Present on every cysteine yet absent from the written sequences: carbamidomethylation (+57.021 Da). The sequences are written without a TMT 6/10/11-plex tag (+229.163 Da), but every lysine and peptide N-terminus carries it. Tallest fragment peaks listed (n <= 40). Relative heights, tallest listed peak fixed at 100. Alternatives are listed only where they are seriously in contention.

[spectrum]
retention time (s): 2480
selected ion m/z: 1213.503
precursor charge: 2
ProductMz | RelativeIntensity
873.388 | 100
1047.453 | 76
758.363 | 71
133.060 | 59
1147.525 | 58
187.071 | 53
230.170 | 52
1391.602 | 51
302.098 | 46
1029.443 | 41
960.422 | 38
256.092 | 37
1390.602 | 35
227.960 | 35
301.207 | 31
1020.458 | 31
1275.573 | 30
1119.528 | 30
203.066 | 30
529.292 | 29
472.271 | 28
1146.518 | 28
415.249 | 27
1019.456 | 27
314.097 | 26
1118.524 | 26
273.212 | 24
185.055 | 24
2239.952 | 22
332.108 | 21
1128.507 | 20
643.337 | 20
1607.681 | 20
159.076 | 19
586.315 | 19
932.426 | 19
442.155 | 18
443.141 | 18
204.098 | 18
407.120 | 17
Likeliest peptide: AGGGGGGDDSSVQ[Deamidated]DESLDGEDSAN, 95%
Chemical formula: C90[13C]4H145N26[15N]O48
Monoisotopic mass: 2424.9840 Da
Share of listed intensity explained: 84%
Cleavages seen: 15 of 23
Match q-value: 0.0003
Protein match: Zipper, isoform I (zip, A0A0B4K7Q4)
Location: 2001-2024
Measured neutral mass: 2424.991 Da
Peak labels:
y1: 133.060
SA internal: 159.076
DS-H2O internal: 185.055
y2-NH3: 187.071
DS internal: 203.066
y2: 204.098
cleaved tag: 230.170
a1: 273.212
b1: 301.207
DGE internal: 302.098
DES-H2O internal: 314.097
DES internal: 332.108
b3: 415.249
b4: 472.271
b5: 529.292
b6: 586.315
b7: 643.337
b8: 758.363
b9: 873.388
a10: 932.426
b10: 960.422
a11: 1019.456
a11 M+1: 1020.458
b11-H2O: 1029.443
b11: 1047.453
a12: 1118.524
a12 M+1: 1119.528
b12-H2O: 1128.507
b12: 1146.518
b13: 1275.573
b14: 1390.602
b14 M+1: 1391.602

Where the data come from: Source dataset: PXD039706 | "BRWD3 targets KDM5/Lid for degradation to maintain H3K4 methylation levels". Sample organism: Drosophila melanogaster. Recorded for this sample: material: embryos; time: 18-24 h after egg laying; extract: anti-HA immunoprecipitation; mixed conditions: BRWD3-HA IP and Oregon-R control IP, 3 replicates each. Digested with trypsin. MS instrument: Orbitrap Fusion | fragmentation: HCD.